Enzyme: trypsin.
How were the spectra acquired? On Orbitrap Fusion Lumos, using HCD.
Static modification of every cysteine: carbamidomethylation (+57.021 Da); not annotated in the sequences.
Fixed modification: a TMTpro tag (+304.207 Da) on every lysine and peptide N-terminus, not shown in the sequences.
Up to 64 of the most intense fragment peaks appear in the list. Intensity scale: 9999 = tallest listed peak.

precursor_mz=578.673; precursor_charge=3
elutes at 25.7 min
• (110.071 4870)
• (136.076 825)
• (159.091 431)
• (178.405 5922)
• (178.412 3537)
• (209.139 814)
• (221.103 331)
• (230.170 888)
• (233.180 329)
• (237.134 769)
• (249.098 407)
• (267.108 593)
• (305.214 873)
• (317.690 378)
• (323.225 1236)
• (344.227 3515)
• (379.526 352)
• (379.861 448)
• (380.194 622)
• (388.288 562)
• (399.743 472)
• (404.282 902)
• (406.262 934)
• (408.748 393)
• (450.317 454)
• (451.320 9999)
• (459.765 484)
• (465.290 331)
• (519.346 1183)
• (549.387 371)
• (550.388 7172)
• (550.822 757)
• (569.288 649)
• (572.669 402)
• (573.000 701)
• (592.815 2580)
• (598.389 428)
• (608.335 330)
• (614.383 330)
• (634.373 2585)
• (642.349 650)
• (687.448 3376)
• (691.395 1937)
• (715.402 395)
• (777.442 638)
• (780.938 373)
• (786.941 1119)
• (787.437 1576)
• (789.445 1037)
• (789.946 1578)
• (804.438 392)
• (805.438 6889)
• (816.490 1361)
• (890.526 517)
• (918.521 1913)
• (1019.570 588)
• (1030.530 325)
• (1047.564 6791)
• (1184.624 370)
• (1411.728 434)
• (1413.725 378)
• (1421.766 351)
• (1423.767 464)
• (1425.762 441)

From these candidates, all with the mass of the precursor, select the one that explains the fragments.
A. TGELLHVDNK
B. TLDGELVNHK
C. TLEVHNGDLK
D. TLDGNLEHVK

Pick D, TLDGNLEHVK. Ion matches (b and y): 3 for A, 8 for B, 5 for C and 19 for D.

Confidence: 99%
Annotation: 110.07 is imm H | 209.14 is int. HV-CO | 237.13 is int. HV | 249.10 is int. EH-H2O | 267.11 is int. EH | 305.21 is cleaved tag | 344.23 is y(3)^2 | 380.19 is int. LEH | 399.74 is y(4)-H2O^2 | 406.26 is b(1) | 408.75 is y(4)^2 | 451.32 is y(1) | 465.29 is y(5)^2 | 519.35 is b(2) | 550.39 is y(2) | 550.82 is y(7)^2 | 572.67 is parent-H2O^3 | 573.00 is parent-NH3^3 | 592.82 is b(8)^2 | 608.34 is y(8)^2 | 634.37 is b(3) | 642.35 is b(9)^2 | 687.45 is y(3) | 691.40 is b(4) | 777.44 is a(5) | 805.44 is b(5) | 816.49 is y(4) | 890.53 is a(6) | 918.52 is b(6) | 1019.57 is a(7) | 1030.53 is b(7)-NH3 | 1047.56 is b(7) | 1184.62 is b(8)